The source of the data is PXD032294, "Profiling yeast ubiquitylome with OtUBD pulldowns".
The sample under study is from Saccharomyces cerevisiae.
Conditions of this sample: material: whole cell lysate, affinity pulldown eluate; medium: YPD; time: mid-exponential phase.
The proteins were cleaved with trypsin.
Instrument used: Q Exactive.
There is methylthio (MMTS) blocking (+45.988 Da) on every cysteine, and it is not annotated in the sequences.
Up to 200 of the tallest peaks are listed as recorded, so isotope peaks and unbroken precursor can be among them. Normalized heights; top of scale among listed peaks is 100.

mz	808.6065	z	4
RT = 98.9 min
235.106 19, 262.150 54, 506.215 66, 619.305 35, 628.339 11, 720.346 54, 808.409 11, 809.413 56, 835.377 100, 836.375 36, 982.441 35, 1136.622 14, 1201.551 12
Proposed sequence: KEFHALEESENEQAEYSNNFDTIEDSR
Est. probability: 60%
Fragment assignments: 262.150 is y2+; 506.215 is y4+; 619.305 is y5+; 720.346 is y6+; 835.377 is y7+; 836.375 is y7+ M+1; 982.441 is y8+